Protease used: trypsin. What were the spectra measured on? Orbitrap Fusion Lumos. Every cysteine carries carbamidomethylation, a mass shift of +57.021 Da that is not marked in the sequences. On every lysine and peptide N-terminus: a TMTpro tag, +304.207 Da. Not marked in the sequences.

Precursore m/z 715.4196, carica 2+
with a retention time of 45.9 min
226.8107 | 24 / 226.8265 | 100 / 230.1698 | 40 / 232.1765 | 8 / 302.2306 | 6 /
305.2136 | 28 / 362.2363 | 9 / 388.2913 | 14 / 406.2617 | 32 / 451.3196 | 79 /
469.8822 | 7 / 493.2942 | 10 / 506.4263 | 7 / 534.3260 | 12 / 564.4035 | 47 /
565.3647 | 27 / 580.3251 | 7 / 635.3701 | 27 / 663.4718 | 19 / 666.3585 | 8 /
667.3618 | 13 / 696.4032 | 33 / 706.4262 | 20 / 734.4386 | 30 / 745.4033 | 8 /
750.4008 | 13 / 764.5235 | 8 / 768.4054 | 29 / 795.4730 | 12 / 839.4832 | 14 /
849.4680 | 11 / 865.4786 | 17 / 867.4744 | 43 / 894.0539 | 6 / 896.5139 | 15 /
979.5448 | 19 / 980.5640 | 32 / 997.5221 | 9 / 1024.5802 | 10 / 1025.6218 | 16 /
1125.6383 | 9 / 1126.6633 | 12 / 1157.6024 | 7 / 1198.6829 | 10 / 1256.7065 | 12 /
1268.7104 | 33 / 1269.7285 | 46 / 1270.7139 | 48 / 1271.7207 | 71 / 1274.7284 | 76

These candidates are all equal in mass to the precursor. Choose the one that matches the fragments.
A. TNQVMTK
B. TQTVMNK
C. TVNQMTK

Final answer: B, TQTVMNK.

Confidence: 99%
Labelled peaks:
305.2136: intact tag
406.2617: b1
451.3196: y1
534.3260: b2
565.3647: y2
635.3701: b3
696.4032: y3
734.4386: b4
795.4730: y4
865.4786: b5
896.5139: y5
1024.5802: y6
Probable second peptide in the scan: TSSSTVIK (2+), giving b2 493.2942, y2 564.4035, b3 580.3251, y3 663.4718, b4 667.3618, y4 764.5235, b5 768.4054, b6 867.4744, b7 980.5640, y7 1025.6218